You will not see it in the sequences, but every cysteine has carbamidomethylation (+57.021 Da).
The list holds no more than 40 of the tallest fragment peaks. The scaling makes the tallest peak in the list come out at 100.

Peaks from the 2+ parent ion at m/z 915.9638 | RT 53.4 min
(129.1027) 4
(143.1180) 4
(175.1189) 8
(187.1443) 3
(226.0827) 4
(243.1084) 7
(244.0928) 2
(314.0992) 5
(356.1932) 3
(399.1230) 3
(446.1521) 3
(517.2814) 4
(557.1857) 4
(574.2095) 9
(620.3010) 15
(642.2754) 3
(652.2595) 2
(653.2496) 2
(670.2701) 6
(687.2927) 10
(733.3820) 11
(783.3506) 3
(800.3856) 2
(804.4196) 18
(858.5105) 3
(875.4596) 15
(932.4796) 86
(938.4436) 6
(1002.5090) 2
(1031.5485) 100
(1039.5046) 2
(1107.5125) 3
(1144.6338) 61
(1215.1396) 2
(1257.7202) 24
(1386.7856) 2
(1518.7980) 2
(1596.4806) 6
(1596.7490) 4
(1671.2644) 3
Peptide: DSENQLIVGAAISTQER [99%]
Modifications: none
Formula: C75H127N23O30
Calculated monoisotopic mass: 1829.9119 Da
Matched intensity: 87%
From protein: Inosine-5'-monophosphate dehydrogenase (G4V9I5)
Organism: Schistosoma mansoni
Observed mass: 1829.913 Da
Peaks accounted for:
y1 175.1189
int. EN-H2O 226.0827
int. NQ 243.1084
int. EN 244.0928
b3-H2O 314.0992
int. NQL 356.1932
b4 446.1521
b5-NH3 557.1857
b5 574.2095
y5 620.3010
b6-NH3 670.2701
b6 687.2927
y6 733.3820
b7-NH3 783.3506
b7 800.3856
y7 804.4196
y8 875.4596
y9 932.4796
y10 1031.5485
y11 1144.6338
y12 1257.7202

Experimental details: Derived from Schistosoma mansoni. The sample: material: esophageal fragment; time: adult, 45 days after mouse infection. The digest was prepared with trypsin.